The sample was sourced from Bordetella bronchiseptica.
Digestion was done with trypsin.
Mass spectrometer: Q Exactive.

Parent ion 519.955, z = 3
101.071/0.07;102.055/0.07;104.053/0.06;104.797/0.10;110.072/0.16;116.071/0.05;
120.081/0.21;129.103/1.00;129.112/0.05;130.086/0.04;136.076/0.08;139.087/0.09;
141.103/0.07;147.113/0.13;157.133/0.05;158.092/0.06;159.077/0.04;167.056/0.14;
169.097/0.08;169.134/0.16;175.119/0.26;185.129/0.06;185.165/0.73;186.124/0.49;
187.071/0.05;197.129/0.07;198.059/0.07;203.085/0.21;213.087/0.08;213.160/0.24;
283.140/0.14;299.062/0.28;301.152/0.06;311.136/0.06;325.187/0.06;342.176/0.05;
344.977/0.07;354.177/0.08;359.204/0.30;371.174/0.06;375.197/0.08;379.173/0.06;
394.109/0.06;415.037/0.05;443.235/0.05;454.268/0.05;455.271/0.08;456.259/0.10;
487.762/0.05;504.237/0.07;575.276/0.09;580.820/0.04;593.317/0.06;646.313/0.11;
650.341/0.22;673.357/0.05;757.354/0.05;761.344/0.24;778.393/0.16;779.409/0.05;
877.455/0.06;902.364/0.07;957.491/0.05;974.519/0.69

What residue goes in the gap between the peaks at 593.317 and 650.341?
The residue matching the gap of 57.024 is glycine (G), residue mass 57.021.

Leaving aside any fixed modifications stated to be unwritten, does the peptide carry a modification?
Negative.

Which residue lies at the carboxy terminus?
Arginine, i.e. R.

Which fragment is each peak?
175.119 y1; 359.204 y3; 593.317 y5; 650.341 y6; 778.393 y7; 974.519 y9; 487.762 y9++; 673.357 y13++; 213.160 b2; 158.092 y1-NH3; 342.176 y3-NH3; 957.491 y9-NH3; 185.165 a2; 283.140 internal-QGP; 301.152 internal-DGK; 325.187 internal-PVQ; 101.071 Q immonium; 110.072 H immonium; 129.112 R immonium

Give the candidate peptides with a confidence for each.
VLADGKPVQGPHPSR
Posterior probability: 99%
Probable second peptide in the scan: M[Oxidation]MDAAEAER/2 at m/z 520.21, with 375.197 y3; 394.109 b3; 575.276 y5; 646.313 y6; 761.344 y7